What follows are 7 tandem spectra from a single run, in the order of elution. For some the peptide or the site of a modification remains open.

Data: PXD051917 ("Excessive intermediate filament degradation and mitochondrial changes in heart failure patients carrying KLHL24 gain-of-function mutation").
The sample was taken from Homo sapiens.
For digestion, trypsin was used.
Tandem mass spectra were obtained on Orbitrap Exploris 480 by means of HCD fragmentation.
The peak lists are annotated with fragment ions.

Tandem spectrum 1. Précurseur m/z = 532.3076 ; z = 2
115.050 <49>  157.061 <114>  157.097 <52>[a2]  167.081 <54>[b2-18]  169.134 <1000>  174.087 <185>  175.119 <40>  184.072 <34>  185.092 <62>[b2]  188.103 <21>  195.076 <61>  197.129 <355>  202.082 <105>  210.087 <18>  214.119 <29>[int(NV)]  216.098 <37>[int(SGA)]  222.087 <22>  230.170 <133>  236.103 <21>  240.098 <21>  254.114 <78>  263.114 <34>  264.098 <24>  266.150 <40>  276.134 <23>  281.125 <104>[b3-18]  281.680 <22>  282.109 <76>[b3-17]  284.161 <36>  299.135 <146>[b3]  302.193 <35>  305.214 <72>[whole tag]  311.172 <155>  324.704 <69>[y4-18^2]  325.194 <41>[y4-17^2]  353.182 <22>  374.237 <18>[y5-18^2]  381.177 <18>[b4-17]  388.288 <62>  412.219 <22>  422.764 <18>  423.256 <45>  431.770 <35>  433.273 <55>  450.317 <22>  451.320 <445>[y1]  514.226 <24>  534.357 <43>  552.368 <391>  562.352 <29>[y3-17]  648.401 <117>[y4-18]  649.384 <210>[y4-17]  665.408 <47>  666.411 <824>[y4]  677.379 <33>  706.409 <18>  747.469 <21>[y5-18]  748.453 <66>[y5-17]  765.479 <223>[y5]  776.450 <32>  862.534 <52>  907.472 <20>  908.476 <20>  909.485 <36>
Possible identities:
1. [Acetyl]-AANVSGAK[TMTpro], 0.55

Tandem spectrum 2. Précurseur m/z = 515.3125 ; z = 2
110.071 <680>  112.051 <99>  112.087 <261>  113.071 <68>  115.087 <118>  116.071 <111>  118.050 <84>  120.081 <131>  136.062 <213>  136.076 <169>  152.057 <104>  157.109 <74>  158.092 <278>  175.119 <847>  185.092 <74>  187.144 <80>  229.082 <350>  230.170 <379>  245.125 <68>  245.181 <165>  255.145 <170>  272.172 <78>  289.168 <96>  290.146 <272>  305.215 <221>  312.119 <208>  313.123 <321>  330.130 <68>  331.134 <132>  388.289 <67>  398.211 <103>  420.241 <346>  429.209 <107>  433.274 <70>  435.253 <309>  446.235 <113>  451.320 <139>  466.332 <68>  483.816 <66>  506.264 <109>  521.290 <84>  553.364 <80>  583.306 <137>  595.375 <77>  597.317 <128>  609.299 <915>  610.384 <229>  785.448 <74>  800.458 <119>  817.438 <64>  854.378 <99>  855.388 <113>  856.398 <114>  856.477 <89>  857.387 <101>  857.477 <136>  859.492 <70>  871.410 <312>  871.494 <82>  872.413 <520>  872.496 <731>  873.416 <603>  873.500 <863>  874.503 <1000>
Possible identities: not identified

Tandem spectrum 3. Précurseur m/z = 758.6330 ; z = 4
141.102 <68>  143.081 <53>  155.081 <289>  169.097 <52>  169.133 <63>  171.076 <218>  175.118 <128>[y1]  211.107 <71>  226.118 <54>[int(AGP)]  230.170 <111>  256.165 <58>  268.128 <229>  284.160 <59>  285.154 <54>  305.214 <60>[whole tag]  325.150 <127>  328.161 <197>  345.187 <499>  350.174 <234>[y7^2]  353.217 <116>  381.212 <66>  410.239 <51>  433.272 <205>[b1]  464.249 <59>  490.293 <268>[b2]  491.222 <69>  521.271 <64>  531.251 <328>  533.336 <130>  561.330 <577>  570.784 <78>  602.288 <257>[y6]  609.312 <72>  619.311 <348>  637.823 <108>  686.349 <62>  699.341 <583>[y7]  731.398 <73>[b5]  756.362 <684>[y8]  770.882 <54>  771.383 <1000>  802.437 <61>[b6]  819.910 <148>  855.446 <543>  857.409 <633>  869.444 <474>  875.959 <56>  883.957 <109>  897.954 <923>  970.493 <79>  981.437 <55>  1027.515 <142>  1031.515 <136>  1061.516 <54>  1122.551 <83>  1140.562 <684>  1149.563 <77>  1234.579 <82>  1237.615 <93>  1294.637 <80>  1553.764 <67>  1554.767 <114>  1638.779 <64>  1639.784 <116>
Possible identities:
1. [TMTpro]-QGPSGASGERGPPGPM[Oxidation]GPPGLAGPPGESGR, 0.85
PTMs: a TMTpro tag on the N-terminus and oxidation on M16
Calculated monoisotopic mass: 3030.4902 Da
Precursor mass error: +4.2 ppm
Share of listed intensity explained: 20%
Backbone bonds with an ion: 8 of 29
Residues the ladder does not order: P3-G5, S7-A22, P25-G29

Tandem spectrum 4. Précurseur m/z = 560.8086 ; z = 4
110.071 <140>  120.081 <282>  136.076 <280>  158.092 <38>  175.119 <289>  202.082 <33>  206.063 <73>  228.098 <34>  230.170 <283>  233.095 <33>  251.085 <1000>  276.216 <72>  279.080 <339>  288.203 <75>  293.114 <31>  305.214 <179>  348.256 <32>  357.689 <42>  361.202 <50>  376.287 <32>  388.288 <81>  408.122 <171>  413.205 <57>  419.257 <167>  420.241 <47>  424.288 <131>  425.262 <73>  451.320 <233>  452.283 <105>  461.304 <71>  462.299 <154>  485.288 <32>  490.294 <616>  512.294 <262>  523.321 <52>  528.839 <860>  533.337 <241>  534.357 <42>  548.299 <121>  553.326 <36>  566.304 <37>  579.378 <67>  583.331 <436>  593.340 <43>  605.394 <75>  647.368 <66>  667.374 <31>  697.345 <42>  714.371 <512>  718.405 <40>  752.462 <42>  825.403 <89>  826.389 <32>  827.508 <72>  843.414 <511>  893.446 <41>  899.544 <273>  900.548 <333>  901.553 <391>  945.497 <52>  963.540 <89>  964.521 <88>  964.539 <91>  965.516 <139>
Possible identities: no reliable match

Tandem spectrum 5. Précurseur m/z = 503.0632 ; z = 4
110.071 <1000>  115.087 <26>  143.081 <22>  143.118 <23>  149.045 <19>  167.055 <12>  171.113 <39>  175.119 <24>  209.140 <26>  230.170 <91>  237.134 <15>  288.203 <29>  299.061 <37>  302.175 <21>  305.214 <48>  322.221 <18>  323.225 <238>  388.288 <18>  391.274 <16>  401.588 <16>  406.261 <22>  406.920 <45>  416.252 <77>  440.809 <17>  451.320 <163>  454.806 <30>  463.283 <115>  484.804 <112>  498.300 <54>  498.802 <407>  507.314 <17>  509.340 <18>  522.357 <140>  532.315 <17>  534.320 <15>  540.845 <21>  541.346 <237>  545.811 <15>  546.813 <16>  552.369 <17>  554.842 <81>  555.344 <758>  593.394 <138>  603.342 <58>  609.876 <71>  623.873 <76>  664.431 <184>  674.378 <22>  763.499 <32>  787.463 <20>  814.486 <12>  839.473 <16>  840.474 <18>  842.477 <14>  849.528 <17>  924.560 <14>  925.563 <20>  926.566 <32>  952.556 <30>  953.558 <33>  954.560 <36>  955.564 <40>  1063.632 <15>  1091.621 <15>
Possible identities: no peptide assigned

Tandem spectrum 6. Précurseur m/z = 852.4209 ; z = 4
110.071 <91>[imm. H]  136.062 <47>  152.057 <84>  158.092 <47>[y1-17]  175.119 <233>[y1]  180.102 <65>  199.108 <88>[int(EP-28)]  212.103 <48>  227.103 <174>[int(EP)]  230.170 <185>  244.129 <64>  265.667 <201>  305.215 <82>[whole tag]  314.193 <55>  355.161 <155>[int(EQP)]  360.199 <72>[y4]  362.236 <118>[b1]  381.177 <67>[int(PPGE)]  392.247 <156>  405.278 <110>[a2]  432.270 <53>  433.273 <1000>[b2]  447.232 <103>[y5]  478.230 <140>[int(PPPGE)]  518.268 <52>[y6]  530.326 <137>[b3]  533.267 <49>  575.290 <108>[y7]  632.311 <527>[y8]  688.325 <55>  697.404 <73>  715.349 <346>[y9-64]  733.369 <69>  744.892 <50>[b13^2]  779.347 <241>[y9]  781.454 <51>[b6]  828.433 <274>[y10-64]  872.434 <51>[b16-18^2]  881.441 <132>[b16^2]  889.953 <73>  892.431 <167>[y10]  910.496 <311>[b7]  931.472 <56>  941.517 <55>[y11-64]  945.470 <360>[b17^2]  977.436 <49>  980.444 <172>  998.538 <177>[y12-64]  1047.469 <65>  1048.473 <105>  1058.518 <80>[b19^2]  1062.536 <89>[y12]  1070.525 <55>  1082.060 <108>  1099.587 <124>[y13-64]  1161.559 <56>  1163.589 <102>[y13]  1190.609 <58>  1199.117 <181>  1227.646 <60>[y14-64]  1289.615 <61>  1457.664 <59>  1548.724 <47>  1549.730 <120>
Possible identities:
1. [TMTpro]-GAPPPGEPGLSHSGSEQPEQTGLLM[Oxidation]GGASGGAR, 0.99
PTMs: a TMTpro tag on the N-terminus and oxidation on M25
Calculated monoisotopic mass: 3405.6544 Da
Precursor mass error: +0.0 ppm
Share of listed intensity explained: 71%
Backbone bonds with an ion: 19 of 32
Residues the ladder does not order: P4-G6, P8-S13, G14-E16, P18-E19, G22-L23, G30-A32

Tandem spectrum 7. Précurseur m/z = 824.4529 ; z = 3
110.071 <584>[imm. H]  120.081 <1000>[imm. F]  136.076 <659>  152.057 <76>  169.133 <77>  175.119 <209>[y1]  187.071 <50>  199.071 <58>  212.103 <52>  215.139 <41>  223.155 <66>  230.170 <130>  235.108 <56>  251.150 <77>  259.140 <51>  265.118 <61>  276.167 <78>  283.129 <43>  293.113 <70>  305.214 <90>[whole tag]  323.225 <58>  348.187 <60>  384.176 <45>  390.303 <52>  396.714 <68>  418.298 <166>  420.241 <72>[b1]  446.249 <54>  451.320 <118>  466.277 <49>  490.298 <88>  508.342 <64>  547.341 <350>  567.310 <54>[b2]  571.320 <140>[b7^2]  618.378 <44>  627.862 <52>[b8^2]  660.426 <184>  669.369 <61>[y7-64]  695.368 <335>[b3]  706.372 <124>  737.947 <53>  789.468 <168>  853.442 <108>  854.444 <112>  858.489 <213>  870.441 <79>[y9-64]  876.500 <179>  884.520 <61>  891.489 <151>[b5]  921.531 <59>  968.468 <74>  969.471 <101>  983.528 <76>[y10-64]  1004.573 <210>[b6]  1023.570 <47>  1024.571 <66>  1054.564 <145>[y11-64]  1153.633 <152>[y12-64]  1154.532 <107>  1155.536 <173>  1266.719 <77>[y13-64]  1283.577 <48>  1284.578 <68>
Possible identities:
1. [TMTpro]-DFQPVLHLVALNSPLSGGM[Oxidation]R, 0.90
PTMs: a TMTpro tag on the N-terminus and oxidation on M19
Calculated monoisotopic mass: 2470.3327 Da
Precursor mass error: +1.7 ppm
Share of listed intensity explained: 42%
Backbone bonds with an ion: 8 of 19
Residues the ladder does not order: P4-V5, V9-M19
Further peaks fit a co-eluting peptide: [TMTpro]-IEIESFYEGEDFSETLTR, charge 3, m/z 823.74; its peaks: y2 276.17, y4 490.30, b2 547.34, b3 660.43, y6 706.37, b4 789.47, y7 853.44, b5 876.50, y8 968.47, b6 1023.57, y10 1154.53, y11 1283.58